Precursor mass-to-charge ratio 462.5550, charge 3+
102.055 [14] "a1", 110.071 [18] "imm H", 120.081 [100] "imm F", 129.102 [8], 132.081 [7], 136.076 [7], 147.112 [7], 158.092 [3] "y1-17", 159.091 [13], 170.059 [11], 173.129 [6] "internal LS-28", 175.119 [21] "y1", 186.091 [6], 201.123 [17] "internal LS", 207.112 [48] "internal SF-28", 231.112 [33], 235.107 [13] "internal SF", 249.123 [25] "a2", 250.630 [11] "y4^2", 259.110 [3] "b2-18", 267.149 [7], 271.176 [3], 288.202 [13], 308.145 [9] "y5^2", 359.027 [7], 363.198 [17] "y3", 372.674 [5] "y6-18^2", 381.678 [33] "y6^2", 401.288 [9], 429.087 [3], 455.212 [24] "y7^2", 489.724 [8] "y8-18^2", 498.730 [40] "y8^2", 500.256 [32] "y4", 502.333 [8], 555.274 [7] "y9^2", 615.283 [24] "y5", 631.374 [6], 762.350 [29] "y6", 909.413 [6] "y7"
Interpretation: EFLSFFDHSTR
How sure: 99%
Mods: none; Calculated mass: 1384.6412 Da; Explained intensity: 78%; Backbone bonds with an ion: 8 of 10; Protein: Cytoplasmic dynein 1 intermediate chain 2 (DYNC1I2, Q13409); Protein positions: 221-231; Order not shown by the fragments: E1-F2, S9-T10

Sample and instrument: The biological source of the sample is Homo sapiens. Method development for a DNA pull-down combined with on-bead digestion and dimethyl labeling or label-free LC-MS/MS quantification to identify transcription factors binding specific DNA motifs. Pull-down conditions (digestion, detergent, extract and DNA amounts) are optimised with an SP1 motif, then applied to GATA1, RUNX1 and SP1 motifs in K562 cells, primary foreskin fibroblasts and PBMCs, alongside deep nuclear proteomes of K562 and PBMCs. Fragmentation by HCD.